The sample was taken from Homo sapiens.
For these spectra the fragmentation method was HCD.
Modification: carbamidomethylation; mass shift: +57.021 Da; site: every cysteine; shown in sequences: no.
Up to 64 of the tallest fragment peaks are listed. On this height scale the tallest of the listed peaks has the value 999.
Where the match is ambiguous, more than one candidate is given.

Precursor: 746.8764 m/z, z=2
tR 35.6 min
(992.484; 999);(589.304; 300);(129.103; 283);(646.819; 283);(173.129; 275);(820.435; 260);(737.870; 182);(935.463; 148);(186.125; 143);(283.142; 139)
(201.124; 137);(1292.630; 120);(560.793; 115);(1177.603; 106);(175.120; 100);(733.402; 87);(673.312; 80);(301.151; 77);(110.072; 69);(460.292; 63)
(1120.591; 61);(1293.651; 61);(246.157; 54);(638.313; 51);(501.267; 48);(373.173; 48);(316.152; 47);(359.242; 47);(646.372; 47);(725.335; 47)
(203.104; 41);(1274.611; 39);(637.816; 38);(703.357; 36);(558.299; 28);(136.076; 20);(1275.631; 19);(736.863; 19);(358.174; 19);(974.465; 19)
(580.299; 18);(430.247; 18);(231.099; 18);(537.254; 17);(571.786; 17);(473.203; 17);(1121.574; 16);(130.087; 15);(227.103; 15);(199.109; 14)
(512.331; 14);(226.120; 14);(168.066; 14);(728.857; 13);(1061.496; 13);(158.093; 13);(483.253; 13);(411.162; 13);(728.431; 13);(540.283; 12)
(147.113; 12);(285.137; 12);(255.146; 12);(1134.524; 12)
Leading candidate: SLDGKGDSSWTLAR [near certain, 99%]
Modified residues: none
Precursor error: +4.3 ppm
Backbone bonds with an ion: 13 of 13
From protein: Leucine-rich repeats and immunoglobulin-like domains protein 1 (LRIG1, Q96JA1)
Organism: Homo sapiens
Observed mass: 1491.738 Da
Peak annotations:
ion	m/z
y9	992.484
y11^2+	589.304
y12^2+	646.819
a2	173.129
y7	820.435
p-H2O^2+	737.870
y8	935.463
internal-GK	186.125
b2	201.124
y12	1292.630
y10^2+	560.793
y11	1177.603
y1	175.120
y6	733.402
b7	673.312
internal-DGK	301.151
y4	460.292
y2	246.157
y12-H2O^2+ iso1	638.313
b5	501.267
b4	373.173
b3	316.152
y3	359.242
y5	646.372
y12-H2O	1274.611
y12-H2O^2+	637.816
y13^2+	703.357
internal-DGKG	358.174
y9-H2O	974.465
y11-H2O^2+	580.299
y1-NH3	158.093
b5-H2O	483.253
b6-H2O	540.283